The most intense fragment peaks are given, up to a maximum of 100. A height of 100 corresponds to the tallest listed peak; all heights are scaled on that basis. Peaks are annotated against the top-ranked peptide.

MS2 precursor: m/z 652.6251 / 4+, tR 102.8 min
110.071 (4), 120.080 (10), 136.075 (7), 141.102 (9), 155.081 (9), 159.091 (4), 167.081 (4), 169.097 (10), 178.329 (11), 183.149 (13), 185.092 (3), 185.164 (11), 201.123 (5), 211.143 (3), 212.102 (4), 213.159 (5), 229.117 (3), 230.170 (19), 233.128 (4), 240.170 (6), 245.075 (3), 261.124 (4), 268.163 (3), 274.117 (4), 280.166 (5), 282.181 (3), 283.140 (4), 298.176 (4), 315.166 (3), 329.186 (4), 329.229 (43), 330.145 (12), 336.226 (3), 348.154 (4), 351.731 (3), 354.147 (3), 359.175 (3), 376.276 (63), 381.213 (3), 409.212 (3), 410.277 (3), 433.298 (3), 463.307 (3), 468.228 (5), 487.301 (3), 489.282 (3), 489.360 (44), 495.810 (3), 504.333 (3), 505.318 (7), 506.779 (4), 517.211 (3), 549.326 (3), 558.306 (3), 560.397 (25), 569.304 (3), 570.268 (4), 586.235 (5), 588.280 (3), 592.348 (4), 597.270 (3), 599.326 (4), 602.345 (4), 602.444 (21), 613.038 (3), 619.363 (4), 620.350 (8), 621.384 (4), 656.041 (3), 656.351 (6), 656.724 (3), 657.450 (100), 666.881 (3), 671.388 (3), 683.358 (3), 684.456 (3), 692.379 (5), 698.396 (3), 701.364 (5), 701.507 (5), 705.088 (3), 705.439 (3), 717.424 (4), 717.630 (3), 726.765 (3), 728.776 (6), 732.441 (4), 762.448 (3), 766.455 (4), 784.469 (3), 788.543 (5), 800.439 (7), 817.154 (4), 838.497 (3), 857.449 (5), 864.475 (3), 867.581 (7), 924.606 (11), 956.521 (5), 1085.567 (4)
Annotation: PA-CO internal (141.102), GP internal (155.081), imm. W (159.091), PS-H2O internal (167.081), PA internal (169.097), PI-CO internal (183.149), PS internal (185.092), a2 (185.164), SI internal (201.123), PI internal (211.143), b2 (213.159), VE internal (229.117), tag ion (230.170), SW internal (274.117), PSI-H2O internal (280.166), b3-H2O (282.181), PSI internal (298.176), SQV internal (315.166), y4²⁺ (329.229), MGIG internal (359.175), y1 (376.276), y2 (489.360), y3 (560.397), PSIMGI internal (599.326), y4 (657.450), b6-H2O (683.358), b6 (701.364), b7 (800.439), b8 (857.449), y6 (867.581), y7 (924.606), b9 (956.521), b10 (1085.567)
Candidate peptides:
* IVSWSQVGVEPSIMGIGPIPAIK[+229.1629] (99%)
Monoisotopic mass: 2606.4709 Da; Mass error: +0.2 ppm; Share of listed intensity explained: 61%; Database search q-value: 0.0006; Protein's organism: Homo sapiens; Order not fixed by the main ion series: I1-V2, S3-Q6, P11-I16, P18-I19

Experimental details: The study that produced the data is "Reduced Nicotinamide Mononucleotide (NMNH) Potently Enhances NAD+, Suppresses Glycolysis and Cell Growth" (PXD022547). The sample originates from Homo sapiens. Proteins extracted in 8 M urea, reduced, alkylated, trypsin digested 14 h, TMT sixplex labelled, pooled, desalted, HPLC fractionated; nano-LC-MS/MS on Orbitrap Fusion Lumos in data-dependent acquisition. The sample: material: cultured cells. The proteins underwent trypsin digestion. Fragmentation by HCD; spectra measured on Orbitrap Fusion Lumos.